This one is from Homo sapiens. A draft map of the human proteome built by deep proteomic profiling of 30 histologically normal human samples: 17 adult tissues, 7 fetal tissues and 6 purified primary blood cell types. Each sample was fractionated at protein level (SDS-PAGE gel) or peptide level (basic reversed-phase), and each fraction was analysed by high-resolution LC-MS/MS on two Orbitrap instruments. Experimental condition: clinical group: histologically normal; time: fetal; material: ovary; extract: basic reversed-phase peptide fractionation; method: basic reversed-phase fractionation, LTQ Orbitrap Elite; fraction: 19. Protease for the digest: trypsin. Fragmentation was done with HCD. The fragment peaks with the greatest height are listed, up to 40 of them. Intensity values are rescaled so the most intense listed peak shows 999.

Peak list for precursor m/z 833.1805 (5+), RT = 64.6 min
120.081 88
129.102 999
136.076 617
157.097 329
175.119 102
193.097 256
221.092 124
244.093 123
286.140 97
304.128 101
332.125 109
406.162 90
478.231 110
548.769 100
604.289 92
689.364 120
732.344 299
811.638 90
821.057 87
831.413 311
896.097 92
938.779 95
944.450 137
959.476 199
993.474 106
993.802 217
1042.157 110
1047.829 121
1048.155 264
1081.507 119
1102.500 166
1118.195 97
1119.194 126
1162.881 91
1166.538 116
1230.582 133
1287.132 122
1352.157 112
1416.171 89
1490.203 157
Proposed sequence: GVEGYGNDQTYFEEIKQFYYRDEFSHQVQEWNR (99%)
Modifications: none | Theoretical neutral mass: 4160.8565 Da | Share of listed intensity explained: 78% | Bond coverage: 16 of 32 | Protein: Transcription elongation factor SPT6 (SUPT6H, Q7KZ85) | Protein positions: 675-707 | Precursor neutral mass: 4160.866 Da
Labelled peaks: immonium F at 120.081, a2 at 129.102, immonium Y at 136.076, b2 at 157.097, y1 at 175.119, int. GY-28 at 193.097, int. GY at 221.092, int. DQ at 244.093, b3 at 286.140, int. FEE at 406.162, y8^2 at 548.769, y4 at 604.289, y5 at 732.344, y6 at 831.413, y21^3 at 944.450, y7 at 959.476, y22^3 at 993.474, y22^3 isotope at 993.802, y23^3 at 1047.829, y23^3 isotope at 1048.155, y24^3 at 1081.507, y16^2 at 1102.500, y17^2 at 1166.538, y18^2 at 1230.582, y19^2 at 1287.132, y21^2 at 1416.171